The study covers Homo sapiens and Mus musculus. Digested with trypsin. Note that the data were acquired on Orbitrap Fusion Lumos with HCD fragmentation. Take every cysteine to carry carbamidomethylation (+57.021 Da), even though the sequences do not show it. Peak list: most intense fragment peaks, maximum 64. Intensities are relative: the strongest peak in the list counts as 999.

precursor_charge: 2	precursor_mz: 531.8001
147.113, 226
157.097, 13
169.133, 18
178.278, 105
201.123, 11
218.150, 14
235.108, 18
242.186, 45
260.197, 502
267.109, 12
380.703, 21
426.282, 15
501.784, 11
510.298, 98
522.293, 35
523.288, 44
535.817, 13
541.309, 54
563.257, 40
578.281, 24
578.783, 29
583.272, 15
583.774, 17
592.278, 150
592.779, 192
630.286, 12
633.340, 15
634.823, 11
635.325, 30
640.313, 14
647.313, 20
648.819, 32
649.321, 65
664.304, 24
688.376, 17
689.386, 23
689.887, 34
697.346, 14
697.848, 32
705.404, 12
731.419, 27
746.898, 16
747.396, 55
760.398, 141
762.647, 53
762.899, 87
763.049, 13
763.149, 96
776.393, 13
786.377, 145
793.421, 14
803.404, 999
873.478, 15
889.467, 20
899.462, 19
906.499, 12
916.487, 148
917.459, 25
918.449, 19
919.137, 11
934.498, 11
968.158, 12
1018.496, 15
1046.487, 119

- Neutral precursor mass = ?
  1061.586 Da, where the mass equals 2 times (m/z − 1.00728).

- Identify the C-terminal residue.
  Lysine, written K.

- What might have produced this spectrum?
  (carb)-LLRDFDIK
Confidence: 85%

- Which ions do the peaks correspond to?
  y1+ 147.113; b1+ 157.097; a2+ 242.186; y2+ 260.197; b3+ 426.282; y4+ 522.293; precursor-NH3++ 523.288; b4+ 541.309; b5+ 688.376; y6-NH3+ 776.393; b6-NH3+ 786.377; y6+ 793.421; b6+ 803.404; b7-NH3+ 899.462; y7+ 906.499; b7+ 916.487

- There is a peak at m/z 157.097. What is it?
  Assignment for m/z 157.097: b1+, i.e. the first residue (L), charge 1+.

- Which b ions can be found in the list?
  b1, b3, b4, b5, b6 and b7.